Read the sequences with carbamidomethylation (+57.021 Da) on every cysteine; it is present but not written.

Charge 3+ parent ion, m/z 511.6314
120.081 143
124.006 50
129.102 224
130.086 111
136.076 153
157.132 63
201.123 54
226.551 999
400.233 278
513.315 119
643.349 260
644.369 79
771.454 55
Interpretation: KYALISTIGSVPGAR
Conf.: weak, 60%
Neutral mass: 1531.872 Da
Explained peaks:
120.081 143 unknown
124.006 50 unknown
129.102 224 unknown
130.086 111 unknown
136.076 153 Imm-Y
157.132 63 unknown
201.123 54 unknown
226.551 999 unknown
400.233 278 y4
513.315 119 unknown
643.349 260 y7
644.369 79 b13^2
771.454 55 unknown

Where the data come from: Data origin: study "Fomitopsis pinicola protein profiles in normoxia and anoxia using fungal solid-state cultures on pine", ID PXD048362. Organism(s): Fomitopsis pinicola. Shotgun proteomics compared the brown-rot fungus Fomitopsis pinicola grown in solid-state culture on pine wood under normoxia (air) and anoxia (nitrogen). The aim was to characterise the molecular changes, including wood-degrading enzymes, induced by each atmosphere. Digestion protease: trypsin. MS/MS acquired on Orbitrap Exploris 480.